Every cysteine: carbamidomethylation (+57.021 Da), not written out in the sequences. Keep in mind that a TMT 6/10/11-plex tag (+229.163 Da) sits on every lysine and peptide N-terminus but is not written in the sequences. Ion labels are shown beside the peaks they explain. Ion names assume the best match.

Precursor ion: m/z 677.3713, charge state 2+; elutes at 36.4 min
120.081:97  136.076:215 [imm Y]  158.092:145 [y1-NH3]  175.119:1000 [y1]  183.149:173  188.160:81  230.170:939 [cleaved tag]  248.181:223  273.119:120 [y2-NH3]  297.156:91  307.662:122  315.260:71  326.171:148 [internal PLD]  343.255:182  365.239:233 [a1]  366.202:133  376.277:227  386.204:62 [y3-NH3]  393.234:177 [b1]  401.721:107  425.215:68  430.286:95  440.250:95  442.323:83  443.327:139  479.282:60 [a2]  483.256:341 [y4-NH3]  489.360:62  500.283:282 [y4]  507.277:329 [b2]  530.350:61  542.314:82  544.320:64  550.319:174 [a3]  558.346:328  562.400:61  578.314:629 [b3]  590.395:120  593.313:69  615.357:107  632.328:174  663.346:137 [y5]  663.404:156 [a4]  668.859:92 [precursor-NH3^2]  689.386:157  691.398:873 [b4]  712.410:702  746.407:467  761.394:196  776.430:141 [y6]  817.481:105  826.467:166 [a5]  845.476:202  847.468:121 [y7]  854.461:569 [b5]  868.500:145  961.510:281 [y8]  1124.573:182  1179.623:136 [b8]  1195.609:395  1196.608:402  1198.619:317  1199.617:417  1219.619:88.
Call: YNALYPLDR (secure)
PTMs: only the fixed ones; Calculated monoisotopic mass: 1352.7291 Da; Precursor mass error: -0.8 ppm; Backbone bonds with an ion: 6 of 8; Protein match: Exocyst complex component 8 (Exoc8, O54924); Position in protein: 218-226; Observed mass: 1352.728 Da; Residues whose order the peaks leave open: P6-D8

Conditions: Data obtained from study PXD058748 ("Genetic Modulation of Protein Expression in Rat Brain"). The sample comes from Rattus norvegicus. Conditions of this sample: material: whole brain. Proteins were cut into peptides with trypsin. Instrument used: Orbitrap Fusion. Fragmentation used: HCD.